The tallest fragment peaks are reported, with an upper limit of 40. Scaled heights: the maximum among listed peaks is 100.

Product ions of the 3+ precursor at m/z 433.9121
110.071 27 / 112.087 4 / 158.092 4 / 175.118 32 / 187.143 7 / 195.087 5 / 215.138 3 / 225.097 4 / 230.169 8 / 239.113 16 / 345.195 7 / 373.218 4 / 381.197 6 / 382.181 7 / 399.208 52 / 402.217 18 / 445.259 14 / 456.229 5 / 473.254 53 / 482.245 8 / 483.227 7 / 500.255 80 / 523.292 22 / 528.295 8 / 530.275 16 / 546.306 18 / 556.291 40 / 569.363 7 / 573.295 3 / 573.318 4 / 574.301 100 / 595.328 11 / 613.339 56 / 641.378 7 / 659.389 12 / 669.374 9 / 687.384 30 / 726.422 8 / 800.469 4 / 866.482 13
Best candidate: [TMT6plex]-DGATILTHSR
Confidence in the match: 0.99
Modified residues: a TMT 6/10/11-plex tag on the N-terminus | Elemental formula: C52[13C]4H95N16[15N]O18 | Calculated mass: 1298.7146 Da | Precursor error: -0.1 ppm | Matched intensity: 87% | From protein: Translation initiation factor eIF2B subunit alpha (NEMVEDRAFT_v1g246207, A7SMK4) | Taxon: Nematostella vectensis | Residues whose order the peaks leave open: H8-S9
Peak annotations: 175.118: y1, 399.208: y3, 500.255: y4, 613.339: y5, 726.422: y6, 345.195: b1, 402.217: b2, 473.254: b3, 574.301: b4, 687.384: b5, 800.469: b6, 158.092: y1-NH3, 381.197: y3-H2O, 382.181: y3-NH3, 482.245: y4-H2O, 483.227: y4-NH3, 595.328: y5-H2O, 556.291: b4-H2O, 669.374: b5-H2O, 445.259: a3, 546.306: a4, 659.389: a5, 187.143: TI-CO internal, 215.138: TI internal, 225.097: HS internal, 239.113: TH internal, 110.071: imm H, 112.087: imm R-NH3, 230.169: cleaved tag

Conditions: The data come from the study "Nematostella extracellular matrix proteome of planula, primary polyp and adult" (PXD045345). Material from Nematostella vectensis was analysed. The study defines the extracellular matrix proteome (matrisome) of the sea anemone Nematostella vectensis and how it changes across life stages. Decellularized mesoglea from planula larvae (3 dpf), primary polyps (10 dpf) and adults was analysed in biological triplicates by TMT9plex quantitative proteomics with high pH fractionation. Conditions of this sample: material: decellularized mesoglea (extracellular matrix). Protease for the digest: trypsin. Mass spectrometer used: Q Exactive.